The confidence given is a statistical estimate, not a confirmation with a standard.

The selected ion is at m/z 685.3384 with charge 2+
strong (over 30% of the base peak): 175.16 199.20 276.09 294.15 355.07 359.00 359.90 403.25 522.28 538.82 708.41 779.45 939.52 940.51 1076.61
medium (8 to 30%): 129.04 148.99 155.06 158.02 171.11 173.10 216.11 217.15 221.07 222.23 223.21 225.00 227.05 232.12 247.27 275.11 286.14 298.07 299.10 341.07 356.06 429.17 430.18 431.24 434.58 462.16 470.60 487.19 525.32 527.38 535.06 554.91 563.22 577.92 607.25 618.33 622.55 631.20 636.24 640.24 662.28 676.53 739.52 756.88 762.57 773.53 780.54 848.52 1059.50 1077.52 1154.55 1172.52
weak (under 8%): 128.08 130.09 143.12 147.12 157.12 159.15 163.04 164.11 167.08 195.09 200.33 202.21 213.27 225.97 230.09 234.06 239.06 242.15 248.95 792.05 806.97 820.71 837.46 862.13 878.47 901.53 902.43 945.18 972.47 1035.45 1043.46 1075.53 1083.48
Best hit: VGHHC[+57.0215]AWPLHR 99%
PTMs: carbamidomethylation on C5 | Monoisotopic mass: 1368.6622 Da | Error: +0.0 ppm | Bond coverage: 6 of 10
Peaks accounted for: 175.16: y1, 522.28: y4, 708.41: y5, 355.07: y5(2+), 779.45: y6, 939.52: y7, 1076.61: y8, 538.82: y8(2+), 294.15: b3, 431.24: b4, 662.28: b6, 848.52: b7, 1059.50: y8-NH3, 276.09: b3-H2O, 129.04: a2, 403.25: a4, 676.53: p-H2O(2+), 159.15: immonium W, 780.54: y6+i, 940.51: y7+i, 1077.52: y8+i

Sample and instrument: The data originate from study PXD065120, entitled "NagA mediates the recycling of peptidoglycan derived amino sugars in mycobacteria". The material is from Mycolicibacterium smegmatis. Sample conditions: material: whole cells; medium: Middlebrook 7H9; time: mid-exponential phase (OD600 0.8); genotype: nagA deletion mutant. The digestion used trypsin. Mass spectrometer used: Orbitrap Fusion. The fragment scans are low resolution (about ±0.5 m/z).